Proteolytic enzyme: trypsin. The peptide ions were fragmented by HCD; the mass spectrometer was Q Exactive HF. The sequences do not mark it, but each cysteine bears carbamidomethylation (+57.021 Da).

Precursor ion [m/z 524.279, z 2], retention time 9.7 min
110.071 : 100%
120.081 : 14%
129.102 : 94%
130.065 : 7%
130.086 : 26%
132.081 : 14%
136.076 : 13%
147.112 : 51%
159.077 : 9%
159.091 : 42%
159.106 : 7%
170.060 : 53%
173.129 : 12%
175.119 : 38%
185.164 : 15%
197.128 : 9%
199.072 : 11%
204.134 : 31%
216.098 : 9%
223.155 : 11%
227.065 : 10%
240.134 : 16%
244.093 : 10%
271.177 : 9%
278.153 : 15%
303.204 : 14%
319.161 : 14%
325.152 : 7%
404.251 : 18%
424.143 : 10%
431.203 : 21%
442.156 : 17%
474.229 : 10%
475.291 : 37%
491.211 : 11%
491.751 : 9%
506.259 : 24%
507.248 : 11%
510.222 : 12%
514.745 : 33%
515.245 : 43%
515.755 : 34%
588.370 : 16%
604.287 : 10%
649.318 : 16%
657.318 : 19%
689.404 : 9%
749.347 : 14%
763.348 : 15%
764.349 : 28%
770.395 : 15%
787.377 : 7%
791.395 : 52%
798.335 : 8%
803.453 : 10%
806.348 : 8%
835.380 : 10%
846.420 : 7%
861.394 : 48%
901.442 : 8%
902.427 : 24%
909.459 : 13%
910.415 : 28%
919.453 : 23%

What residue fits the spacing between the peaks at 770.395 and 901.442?
The residue mass of methionine (M) is 131.040, which matches the gap of 131.047.

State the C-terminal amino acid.
Lysine, i.e. K.

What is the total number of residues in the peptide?
Number of residues: 9.

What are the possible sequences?
KQGVEDIMK
Conf.: confident

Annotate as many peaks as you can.
y1-H2O (129.102) | y1-NH3 (130.086) | y1 (147.112) | b2-NH3 (240.134) | y2 (278.153) | y4 (506.259) | b6 (657.318) | b7 (770.395) | y7 (791.395) | b8 (901.442) | y8-NH3 (902.427) | y8 (919.453)

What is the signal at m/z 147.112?
m/z 147.112: y1, the last residue (K), charge 1+.

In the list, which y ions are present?
y1, y2, y4, y7 and y8.

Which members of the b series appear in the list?
b6, b7 and b8.

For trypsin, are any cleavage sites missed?
Cleavage was missed after K1, for a total of 1.